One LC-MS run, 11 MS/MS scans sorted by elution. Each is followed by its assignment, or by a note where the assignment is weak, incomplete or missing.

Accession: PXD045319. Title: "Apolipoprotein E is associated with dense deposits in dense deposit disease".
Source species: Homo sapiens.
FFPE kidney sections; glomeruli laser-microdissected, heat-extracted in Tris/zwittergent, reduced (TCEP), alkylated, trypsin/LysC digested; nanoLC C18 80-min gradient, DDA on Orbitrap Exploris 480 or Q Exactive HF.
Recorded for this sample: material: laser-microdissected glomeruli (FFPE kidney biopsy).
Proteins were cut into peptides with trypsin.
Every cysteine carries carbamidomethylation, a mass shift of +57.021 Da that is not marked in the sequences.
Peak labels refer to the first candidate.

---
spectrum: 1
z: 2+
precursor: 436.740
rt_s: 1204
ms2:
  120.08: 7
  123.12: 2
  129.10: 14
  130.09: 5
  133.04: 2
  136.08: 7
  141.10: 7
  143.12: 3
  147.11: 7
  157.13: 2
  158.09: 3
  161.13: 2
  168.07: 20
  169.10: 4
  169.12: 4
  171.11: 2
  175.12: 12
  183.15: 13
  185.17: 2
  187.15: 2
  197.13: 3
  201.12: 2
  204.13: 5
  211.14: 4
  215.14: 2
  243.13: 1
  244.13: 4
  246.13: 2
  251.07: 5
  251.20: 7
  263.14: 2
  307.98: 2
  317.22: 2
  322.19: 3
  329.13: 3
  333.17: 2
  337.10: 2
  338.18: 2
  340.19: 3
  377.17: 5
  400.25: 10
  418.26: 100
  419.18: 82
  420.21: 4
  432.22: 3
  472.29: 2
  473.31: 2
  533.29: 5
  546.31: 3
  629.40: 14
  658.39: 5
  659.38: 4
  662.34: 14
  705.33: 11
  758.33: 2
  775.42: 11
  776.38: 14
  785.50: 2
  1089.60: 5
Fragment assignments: 147.11 [y1+] | 204.13 [y2+] | 333.17 [y3+] | 420.21 [y4+] | 533.29 [y5+] | 662.34 [y6+] | 775.42 [y7+] | 211.14 [b2+] | 340.19 [b3+] | 129.10 [y1-H2O+] | 130.09 [y1-NH3+] | 183.15 [a2+]
Assignment: PLELSEGK (prob. 99%)
Specificity: one end was not made by the enzyme

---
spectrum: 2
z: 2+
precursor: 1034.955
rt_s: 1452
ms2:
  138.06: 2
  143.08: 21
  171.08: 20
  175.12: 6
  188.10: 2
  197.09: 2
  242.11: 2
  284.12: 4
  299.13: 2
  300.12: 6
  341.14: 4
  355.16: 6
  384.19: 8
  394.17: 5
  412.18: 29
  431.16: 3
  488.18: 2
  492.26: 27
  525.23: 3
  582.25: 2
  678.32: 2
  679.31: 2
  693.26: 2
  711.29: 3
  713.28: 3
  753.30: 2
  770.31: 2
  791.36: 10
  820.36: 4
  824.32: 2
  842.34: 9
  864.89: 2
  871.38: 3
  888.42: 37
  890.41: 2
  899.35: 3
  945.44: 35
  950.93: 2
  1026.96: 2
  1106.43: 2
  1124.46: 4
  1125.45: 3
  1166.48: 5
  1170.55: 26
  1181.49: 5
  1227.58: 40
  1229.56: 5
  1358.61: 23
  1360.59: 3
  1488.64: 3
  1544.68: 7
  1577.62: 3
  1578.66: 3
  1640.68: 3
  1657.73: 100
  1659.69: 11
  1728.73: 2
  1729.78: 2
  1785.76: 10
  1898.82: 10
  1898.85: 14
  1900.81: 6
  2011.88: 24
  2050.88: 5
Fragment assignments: 175.12 [y1+] | 492.26 [y4+] | 678.32 [y6+] | 791.36 [y7+] | 888.42 [y8+] | 945.44 [y9+] | 1170.55 [y11+] | 1227.58 [y12+] | 1358.61 [y13+] | 1544.68 [y15+] | 1657.73 [y16+] | 864.89 [y17++] | 1785.76 [y18+] | 1898.82 [y19+] | 2011.88 [y20+] | 171.08 [b2+] | 284.12 [b3+] | 341.14 [b4+] | 412.18 [b5+] | 525.23 [b6+] | 582.25 [b7+] | 711.29 [b8+] | 842.34 [b9+] | 899.35 [b10+] | 1124.46 [b12+] | 1181.49 [b13+] | 871.38 [y8-NH3+] | 820.36 [y16-H2O++] | 394.17 [b5-H2O+] | 824.32 [b9-H2O+] | 143.08 [a2+] | 384.19 [a5+] | 242.11 [internal P[Oxidation]GA] | 299.13 [internal GAP[Oxidation]G] | 300.12 [internal P[Oxidation]GE] | 355.16 [internal P[Oxidation]P[Oxidation]GA] | 431.16 [internal P[Oxidation]GEM] | 488.18 [internal P[Oxidation]GEMG]
Assignment: GP[Oxidation]P[Oxidation]GAP[Oxidation]GEMGPQGPP[Oxidation]GEP[Oxidation]GFR (prob. 75%)

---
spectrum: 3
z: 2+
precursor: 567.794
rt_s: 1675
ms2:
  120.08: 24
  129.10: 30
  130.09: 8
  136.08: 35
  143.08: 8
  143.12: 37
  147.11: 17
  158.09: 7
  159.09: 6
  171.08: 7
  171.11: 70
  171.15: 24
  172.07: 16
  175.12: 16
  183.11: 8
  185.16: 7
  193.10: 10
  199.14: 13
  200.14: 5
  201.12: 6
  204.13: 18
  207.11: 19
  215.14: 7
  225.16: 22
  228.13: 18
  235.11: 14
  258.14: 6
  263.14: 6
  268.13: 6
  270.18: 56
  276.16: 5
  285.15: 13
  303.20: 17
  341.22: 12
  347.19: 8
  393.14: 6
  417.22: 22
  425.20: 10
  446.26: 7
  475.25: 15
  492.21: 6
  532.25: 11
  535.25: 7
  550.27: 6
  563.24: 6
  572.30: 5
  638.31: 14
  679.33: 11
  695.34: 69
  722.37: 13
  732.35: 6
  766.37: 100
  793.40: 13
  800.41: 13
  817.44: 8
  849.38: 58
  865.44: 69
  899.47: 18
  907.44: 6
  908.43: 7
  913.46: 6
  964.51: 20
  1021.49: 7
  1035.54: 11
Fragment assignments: 147.11 [y1+] | 276.16 [y2+] | 347.19 [y3+] | 446.26 [y4+] | 722.37 [y6+] | 793.40 [y7+] | 907.44 [y8+] | 1021.49 [y9+] | 228.13 [b2+] | 129.10 [y1-H2O+] | 130.09 [y1-NH3+] | 258.14 [y2-H2O+] | 200.14 [a2+] | 120.08 [F immonium]
Assignment: LNNAFEVAEK (prob. 90%)
Specificity: one end was not made by the enzyme

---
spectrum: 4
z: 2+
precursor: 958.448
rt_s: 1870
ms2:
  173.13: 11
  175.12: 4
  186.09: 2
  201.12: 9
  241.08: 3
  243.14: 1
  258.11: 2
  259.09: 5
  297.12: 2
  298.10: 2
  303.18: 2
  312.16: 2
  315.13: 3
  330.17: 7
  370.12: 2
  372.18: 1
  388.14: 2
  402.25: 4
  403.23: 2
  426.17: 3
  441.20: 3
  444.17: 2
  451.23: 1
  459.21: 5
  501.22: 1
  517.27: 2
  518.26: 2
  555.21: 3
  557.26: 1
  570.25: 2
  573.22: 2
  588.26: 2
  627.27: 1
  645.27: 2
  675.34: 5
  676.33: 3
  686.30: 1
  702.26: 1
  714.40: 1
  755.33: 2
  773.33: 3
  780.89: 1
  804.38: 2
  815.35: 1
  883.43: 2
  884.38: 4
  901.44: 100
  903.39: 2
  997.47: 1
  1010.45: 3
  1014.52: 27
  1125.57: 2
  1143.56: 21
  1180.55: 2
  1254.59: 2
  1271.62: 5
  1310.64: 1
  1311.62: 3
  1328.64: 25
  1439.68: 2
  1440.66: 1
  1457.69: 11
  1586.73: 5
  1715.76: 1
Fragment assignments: 175.12 [y1+] | 303.18 [y2+] | 402.25 [y3+] | 517.27 [y4+] | 675.34 [y6+] | 804.38 [y7+] | 901.44 [y8+] | 451.23 [y8++] | 1014.52 [y9+] | 1143.56 [y10+] | 1271.62 [y11+] | 1328.64 [y12+] | 1457.69 [y13+] | 1586.73 [y14+] | 1715.76 [y15+] | 201.12 [b2+] | 330.17 [b3+] | 459.21 [b4+] | 645.27 [b6+] | 773.33 [b7+] | 883.43 [y8-H2O+] | 1254.59 [y11-NH3+] | 1310.64 [y12-H2O+] | 1311.62 [y12-NH3+] | 1439.68 [y13-H2O+] | 1440.66 [y13-NH3+] | 312.16 [b3-H2O+] | 441.20 [b4-H2O+] | 570.25 [b5-H2O+] | 755.33 [b7-H2O+] | 173.13 [a2+] | 186.09 [internal GQ] | 241.08 [internal EE-H2O] | 243.14 [internal LE] | 258.11 [internal QE] | 259.09 [internal EE] | 297.12 [internal EGQ-H2O] | 315.13 [internal EGQ] | 370.12 [internal EEE-H2O] | 388.14 [internal EEE] | 444.17 [internal EEGQ] | 501.22 [internal LEEE]
Assignment: SLEEEGQELPQ[Deamidated]SADVQR (prob. 98%)

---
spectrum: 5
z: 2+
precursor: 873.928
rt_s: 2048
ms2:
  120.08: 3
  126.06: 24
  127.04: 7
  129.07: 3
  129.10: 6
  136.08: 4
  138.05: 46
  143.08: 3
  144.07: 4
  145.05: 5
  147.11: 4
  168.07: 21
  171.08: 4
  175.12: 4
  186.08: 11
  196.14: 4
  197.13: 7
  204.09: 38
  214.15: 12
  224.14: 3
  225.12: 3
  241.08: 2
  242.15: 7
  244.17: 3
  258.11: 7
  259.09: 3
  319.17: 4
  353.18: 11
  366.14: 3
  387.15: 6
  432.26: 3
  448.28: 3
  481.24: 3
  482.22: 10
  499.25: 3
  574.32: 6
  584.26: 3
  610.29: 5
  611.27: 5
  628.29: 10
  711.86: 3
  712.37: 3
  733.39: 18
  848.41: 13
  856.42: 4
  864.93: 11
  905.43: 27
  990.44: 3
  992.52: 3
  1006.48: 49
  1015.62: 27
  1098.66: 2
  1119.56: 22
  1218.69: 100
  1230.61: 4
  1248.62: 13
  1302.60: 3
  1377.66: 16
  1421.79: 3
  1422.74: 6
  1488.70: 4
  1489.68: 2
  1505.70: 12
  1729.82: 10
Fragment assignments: 175.12 [y1+] | 319.17 [y3+] | 432.26 [y4+] | 733.39 [y7+] | 848.41 [y8+] | 905.43 [y9+] | 1006.48 [y10+] | 1119.56 [y11+] | 1248.62 [y12+] | 1377.66 [y13+] | 1505.70 [y14+] | 242.15 [b2+] | 499.25 [b4+] | 628.29 [b5+] | 1230.61 [y12-H2O+] | 1488.70 [y14-NH3+] | 224.14 [b2-H2O+] | 225.12 [b2-NH3+] | 353.18 [b3-NH3+] | 481.24 [b4-H2O+] | 482.22 [b4-NH3+] | 610.29 [b5-H2O+] | 611.27 [b5-NH3+] | 214.15 [a2+] | 864.93 [prec-H2O++] | 241.08 [internal EE-H2O] | 258.11 [internal QE] | 259.09 [internal EE] | 387.15 [internal QEE]
Assignment: QIQEEITGN[Deamidated]TEALSGR (prob. 99%)

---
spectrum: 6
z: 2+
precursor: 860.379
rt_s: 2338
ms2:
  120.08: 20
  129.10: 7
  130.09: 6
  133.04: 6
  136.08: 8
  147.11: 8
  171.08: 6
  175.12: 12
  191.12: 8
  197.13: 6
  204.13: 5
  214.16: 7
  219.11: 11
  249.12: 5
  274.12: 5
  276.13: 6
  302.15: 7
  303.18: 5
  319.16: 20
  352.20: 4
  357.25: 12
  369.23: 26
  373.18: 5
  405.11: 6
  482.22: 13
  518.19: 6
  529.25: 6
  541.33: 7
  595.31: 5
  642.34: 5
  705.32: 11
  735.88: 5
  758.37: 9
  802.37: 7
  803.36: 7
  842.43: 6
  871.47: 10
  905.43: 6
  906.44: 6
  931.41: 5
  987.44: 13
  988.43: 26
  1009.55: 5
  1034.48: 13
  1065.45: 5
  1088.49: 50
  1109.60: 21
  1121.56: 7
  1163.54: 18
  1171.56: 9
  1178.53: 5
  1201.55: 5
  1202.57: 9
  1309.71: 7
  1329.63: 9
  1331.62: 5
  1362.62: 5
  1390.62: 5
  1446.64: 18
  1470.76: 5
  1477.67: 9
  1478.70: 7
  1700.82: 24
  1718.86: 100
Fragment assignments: 175.12 [y1+] | 369.23 [y3+] | 529.25 [y4+] | 642.34 [y5+] | 802.37 [y6+] | 931.41 [y7+] | 988.43 [y8+] | 1202.57 [y10+] | 1331.62 [y11+] | 1446.64 [y12+] | 274.12 [b2+] | 518.19 [b4+] | 352.20 [y3-NH3+] | 133.04 [C(cam) immonium]
Assignment: LCDELTGQ[Deamidated]CICPPR (prob. 90%)

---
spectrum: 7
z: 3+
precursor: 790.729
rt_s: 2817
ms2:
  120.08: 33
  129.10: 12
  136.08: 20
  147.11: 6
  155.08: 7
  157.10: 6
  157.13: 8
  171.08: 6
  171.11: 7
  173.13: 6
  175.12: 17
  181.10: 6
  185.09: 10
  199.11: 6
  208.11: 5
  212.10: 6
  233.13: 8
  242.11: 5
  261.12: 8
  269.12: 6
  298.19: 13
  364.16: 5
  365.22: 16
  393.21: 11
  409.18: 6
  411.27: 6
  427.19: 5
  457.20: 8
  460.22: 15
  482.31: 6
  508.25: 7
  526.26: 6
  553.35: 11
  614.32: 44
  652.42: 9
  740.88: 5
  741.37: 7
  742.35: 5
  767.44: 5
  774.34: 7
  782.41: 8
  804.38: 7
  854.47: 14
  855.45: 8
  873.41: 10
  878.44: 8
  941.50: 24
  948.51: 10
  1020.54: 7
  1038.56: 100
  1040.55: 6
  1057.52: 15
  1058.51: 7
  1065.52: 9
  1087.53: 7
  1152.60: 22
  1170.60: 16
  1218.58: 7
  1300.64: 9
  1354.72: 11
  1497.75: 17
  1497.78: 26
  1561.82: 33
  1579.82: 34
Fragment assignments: none
Assignment: no reliable match

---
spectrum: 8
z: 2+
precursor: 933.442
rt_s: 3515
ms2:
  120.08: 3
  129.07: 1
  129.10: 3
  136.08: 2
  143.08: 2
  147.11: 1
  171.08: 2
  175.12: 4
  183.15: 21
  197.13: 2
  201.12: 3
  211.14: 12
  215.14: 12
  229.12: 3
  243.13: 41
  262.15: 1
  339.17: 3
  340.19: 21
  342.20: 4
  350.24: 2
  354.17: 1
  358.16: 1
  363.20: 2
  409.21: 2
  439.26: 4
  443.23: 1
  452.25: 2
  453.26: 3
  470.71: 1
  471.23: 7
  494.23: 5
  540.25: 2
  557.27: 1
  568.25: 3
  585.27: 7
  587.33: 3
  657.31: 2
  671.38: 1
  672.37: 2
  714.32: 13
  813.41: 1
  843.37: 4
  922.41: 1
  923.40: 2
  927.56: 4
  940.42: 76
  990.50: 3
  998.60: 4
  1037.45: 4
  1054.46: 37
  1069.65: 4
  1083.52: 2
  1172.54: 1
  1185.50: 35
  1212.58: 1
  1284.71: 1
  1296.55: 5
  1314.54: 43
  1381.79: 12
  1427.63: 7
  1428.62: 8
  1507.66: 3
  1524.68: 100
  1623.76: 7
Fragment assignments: none
Assignment: unassigned

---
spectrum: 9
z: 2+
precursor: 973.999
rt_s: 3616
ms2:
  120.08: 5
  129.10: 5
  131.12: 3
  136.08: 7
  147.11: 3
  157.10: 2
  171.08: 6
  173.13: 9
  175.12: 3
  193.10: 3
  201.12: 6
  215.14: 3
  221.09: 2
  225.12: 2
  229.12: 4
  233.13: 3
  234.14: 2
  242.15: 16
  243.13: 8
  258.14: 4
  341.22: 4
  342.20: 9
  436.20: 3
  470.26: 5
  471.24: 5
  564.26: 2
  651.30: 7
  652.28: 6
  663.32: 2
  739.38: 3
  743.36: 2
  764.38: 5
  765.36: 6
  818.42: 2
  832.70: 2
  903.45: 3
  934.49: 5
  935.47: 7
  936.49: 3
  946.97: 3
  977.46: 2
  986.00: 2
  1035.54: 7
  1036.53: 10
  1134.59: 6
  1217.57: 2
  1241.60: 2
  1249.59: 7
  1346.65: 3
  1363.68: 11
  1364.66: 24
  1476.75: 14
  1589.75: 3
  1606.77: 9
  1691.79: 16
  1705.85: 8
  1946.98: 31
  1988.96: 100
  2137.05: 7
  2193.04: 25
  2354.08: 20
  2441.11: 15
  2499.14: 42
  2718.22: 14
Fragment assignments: 147.11 [y1+] | 234.14 [y2+] | 436.20 [y4+] | 564.26 [y5+] | 651.30 [y6+] | 764.38 [y7+] | 934.49 [y9+] | 1035.54 [y10+] | 1134.59 [y11+] | 1364.66 [y13+] | 739.38 [y14++] | 1606.77 [y15+] | 1705.85 [y16+] | 242.15 [b2+] | 341.22 [b3+] | 470.26 [b4+] | 129.10 [y1-H2O+] | 1346.65 [y13-H2O+] | 1589.75 [y15-NH3+] | 225.12 [b2-NH3+] | 1946.98 [prec+] | 258.14 [internal VTG] | 342.20 [internal VEL]
Assignment: LQVELDN[Deamidated]VTGLLSQSDSK (prob. 85%)

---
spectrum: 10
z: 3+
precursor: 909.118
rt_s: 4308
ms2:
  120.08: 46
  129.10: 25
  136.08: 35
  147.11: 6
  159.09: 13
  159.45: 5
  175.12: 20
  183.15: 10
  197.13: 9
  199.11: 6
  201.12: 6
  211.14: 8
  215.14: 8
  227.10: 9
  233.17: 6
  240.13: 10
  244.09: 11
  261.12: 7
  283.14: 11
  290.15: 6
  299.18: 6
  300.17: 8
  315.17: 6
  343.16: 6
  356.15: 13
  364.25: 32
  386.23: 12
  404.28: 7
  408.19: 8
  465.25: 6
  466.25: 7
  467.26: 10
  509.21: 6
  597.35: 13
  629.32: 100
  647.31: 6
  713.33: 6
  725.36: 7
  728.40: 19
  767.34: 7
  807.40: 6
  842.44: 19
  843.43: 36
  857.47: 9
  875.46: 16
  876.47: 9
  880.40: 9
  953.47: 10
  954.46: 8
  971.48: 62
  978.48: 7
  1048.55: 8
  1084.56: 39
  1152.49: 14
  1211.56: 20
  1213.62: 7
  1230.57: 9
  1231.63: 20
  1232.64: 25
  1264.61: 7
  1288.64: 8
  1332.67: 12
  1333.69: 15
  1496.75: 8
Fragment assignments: 175.12 [y1+] | 290.15 [y2+] | 629.32 [y5+] | 315.17 [y5++] | 728.40 [y6+] | 843.43 [y7+] | 971.48 [y8+] | 1084.56 [y9+] | 1231.63 [y10+] | 1332.67 [y11+] | 875.46 [b7+] | 953.47 [y8-H2O+] | 954.46 [y8-NH3+] | 1213.62 [y10-H2O+] | 240.13 [b2-H2O+] | 647.31 [b5-H2O+] | 857.47 [b7-H2O+] | 183.15 [internal PI-CO] | 197.13 [internal VP] | 199.11 [internal PE-CO] | 211.14 [internal PI] | 227.10 [internal PE] | 244.09 [internal QN[Deamidated]] | 261.12 [internal PY] | 356.15 [internal PEE] | 408.19 [internal PYF] | 120.08 [F immonium] | 136.08 [Y immonium] | 1232.64 [y10+ 13C]
Assignment: EKPYFPIPEEYTFIQN[Deamidated]VPLEDR (prob. 45%) / EKPYFPIPEEYTFIQ[Deamidated]NVPLEDR (prob. 45%)

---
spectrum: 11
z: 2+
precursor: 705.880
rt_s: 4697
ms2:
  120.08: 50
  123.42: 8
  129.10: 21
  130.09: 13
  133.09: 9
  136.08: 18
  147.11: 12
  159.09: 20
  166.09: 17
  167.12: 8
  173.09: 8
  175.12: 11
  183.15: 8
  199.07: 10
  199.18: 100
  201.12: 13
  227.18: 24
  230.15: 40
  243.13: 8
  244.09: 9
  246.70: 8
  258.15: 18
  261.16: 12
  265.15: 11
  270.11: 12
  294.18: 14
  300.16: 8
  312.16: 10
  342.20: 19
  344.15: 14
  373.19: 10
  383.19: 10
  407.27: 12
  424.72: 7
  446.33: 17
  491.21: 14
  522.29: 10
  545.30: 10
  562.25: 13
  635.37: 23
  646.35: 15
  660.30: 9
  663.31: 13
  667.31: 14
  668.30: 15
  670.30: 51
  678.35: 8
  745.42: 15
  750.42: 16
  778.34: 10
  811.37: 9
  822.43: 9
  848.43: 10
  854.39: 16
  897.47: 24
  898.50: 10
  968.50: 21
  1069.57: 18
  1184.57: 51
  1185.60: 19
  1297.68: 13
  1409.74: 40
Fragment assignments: none
Assignment: unassigned